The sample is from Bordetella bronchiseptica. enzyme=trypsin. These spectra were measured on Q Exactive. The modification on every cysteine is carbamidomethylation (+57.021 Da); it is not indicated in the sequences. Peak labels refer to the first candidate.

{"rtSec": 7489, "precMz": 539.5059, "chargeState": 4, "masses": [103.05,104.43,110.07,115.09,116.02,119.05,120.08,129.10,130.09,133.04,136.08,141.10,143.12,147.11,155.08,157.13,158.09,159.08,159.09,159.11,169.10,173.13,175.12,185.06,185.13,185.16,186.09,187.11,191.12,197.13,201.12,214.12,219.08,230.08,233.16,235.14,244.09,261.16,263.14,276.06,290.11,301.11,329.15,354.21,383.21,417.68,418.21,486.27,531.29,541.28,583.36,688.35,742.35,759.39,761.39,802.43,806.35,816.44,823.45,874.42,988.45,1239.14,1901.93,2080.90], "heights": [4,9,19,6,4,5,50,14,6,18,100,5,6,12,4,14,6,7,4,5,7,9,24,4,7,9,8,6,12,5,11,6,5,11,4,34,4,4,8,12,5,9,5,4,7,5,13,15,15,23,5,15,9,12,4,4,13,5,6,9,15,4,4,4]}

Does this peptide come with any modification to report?
Yep: oxidation on M2.

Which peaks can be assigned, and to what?
y1 = 175.12, y3 = 383.21, y5 = 541.28, y6 = 688.35, y7 = 759.39, y8 = 874.42, y9 = 988.45, b4 = 418.21, b5 = 531.29, b7 = 806.35, y1-NH3 = 158.09, y7-NH3 = 742.35, b4-CH4SO = 354.21, AL-CO internal = 157.13, GT internal = 159.08, AL internal = 185.13, VN internal = 214.12, M(ox)A internal = 219.08, ND internal = 230.08, VY-CO internal = 235.14, VY internal = 263.14, CD internal = 276.06, M(ox)AA internal = 290.11, NDA internal = 301.11, VND internal = 329.15, imm. H = 110.07, imm. F = 120.08, imm. C(cam) = 133.04, imm. Y = 136.08

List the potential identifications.
KM(ox)AALCDVYVNDAFGTAHR (99%)

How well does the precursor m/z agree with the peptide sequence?
Referenced to the computed m/z of 539.5069, the error is -1.9 ppm.

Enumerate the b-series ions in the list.
b4, b5 and b7.